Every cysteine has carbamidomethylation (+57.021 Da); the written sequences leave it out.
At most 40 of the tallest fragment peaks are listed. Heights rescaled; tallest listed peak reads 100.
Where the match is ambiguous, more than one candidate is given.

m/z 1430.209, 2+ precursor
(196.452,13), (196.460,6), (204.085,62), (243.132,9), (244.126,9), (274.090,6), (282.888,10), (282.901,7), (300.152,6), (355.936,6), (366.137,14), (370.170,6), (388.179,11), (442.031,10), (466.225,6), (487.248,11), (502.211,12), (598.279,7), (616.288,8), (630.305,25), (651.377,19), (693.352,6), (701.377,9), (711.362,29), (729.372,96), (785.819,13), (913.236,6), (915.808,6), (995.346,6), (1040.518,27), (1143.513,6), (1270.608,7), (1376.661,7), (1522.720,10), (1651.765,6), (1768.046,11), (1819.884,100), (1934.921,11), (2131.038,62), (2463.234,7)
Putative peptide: IEGSDKVPVDPSLFGQFYGGDSYIIR
Probability correct: 0.90
Modified residues: none | Molecular formula: C131H195N31O41 | Calculated mass: 2858.4127 Da | Share of listed intensity explained: 63% | Species: Sparus aurata | Neutral mass: 2858.403 Da | Stretches of unproven order: I1-E2, S4-D5, P8-V9, P11-L13, F14-D21, S22-R26
Peak assignments: 243.13 is b2, 244.13 is int DK, 300.15 is b3, 388.18 is int GSDK, 502.21 is b5, 630.31 is b6, 651.38 is y5, 701.38 is a7, 711.36 is b7-H2O, 729.37 is b7, 1040.52 is b10, 1522.72 is y13, 1819.88 is y16, 1934.92 is y17, 2131.04 is y19

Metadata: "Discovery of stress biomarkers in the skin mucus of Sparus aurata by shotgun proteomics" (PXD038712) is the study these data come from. organism=Sparus aurata. Conditions of this sample: material: skin mucus; treatment: hypoxia. Enzymatic digestion was performed using trypsin. Note that the instrument was Q Exactive.